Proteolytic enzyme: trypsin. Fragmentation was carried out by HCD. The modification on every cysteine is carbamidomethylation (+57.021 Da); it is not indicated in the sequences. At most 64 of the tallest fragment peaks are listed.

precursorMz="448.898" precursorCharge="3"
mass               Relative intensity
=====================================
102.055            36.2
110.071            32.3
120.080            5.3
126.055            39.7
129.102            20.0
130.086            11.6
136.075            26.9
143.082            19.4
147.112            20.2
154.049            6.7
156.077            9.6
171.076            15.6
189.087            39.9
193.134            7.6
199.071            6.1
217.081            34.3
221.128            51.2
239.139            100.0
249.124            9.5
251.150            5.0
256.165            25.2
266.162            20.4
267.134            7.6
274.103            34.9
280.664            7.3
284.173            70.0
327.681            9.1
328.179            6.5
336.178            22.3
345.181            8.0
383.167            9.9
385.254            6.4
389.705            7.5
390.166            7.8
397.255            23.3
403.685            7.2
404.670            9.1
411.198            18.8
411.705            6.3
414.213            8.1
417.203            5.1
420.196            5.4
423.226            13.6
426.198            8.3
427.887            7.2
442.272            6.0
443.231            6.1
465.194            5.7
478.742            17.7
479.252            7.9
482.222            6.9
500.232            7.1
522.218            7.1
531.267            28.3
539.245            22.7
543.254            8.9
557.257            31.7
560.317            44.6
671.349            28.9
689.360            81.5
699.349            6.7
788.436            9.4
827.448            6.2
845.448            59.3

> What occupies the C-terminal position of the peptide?
Lysine, K.

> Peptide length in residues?
It contains 11 residues.

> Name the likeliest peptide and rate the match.
  (+42.01)-QISEGVEYIHK 0.99

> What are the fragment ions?
102.055 -> imm(E), 110.071 -> imm(H), 129.102 -> y1-H2O, 130.086 -> y1-NH3, 136.075 -> imm(Y), 143.082 -> a1, 147.112 -> y1, 171.076 -> b1, 189.087 -> int(SE-CO), 199.071 -> int(SE-H2O), 217.081 -> int(SE), 251.150 -> int(IH), 256.165 -> a2, 266.162 -> y2-H2O, 267.134 -> b2-NH3, 274.103 -> int(SEG), 280.664 -> y4++, 284.173 -> y2, 336.178 -> y5-H2O++, 345.181 -> y5++, 397.255 -> y3, 414.213 -> int(YIH), 423.226 -> y7++, 443.231 -> prec-NH3+++, 478.742 -> y8-H2O++, 482.222 -> b4-H2O, 500.232 -> b4, 531.267 -> y9++, 539.245 -> b5-H2O, 543.254 -> int(EYIH), 557.257 -> b5, 560.317 -> y4, 671.349 -> y5-H2O, 689.360 -> y5, 788.436 -> y6, 827.448 -> y7-H2O, 845.448 -> y7

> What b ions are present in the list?
b1, b4 and b5.

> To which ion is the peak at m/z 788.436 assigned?
The ion y6 accounts for m/z 788.436: the last 6 residues (VEYIHK), charge 1+.

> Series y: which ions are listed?
y1, y2, y3, y4, y5, y6, y7 and y9.